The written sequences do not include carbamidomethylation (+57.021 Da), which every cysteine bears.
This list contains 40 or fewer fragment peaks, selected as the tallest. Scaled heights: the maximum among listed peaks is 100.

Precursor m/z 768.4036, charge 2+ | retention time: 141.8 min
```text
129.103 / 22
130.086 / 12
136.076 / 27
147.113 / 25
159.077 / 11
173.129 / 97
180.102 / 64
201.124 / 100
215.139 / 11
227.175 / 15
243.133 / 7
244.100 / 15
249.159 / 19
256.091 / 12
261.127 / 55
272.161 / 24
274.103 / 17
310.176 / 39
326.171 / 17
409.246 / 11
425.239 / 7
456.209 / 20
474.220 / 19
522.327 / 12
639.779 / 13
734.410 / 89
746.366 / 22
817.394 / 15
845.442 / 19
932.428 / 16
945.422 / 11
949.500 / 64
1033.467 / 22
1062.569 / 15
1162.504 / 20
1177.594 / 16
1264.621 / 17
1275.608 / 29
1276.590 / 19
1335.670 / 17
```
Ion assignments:
mz,ion
147.113,y1 +K
310.176,y2 +Y
409.246,y3 +V
522.327,y4 +L
734.410,y6 +PD
949.500,y8 +SQ
1062.569,y9 +L
1177.594,y10 +D
1264.621,y11 +S
1335.670,y12 +A
201.124,b2 +SL
272.161,b3 +A
474.220,b5 +SD
129.103,y1-H2O
130.086,y1-NH3
845.442,y7-NH3
456.209,b5-H2O
173.129,a2
159.077,int AS
256.091,int ASD-H2O
274.103,int ASD
326.171,int PDL
425.239,int PDLV
136.076,immonium Y
Possible sequences:
1) SLASDLSQPDLVYK (confident)
Mods: none | Chemical formula: C68H110N16O24 | Mass error: +3.1 ppm | Bond coverage: 10 of 13 | Species: Homo sapiens | Order not shown by the fragments: S1-L2, S7-Q8, P9-D10

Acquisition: Taxon: Homo sapiens. Recorded for this sample: material: colorectal tissue, microdissected cells (FFPE); clinical group: adenoma. Acquired with HCD fragmentation.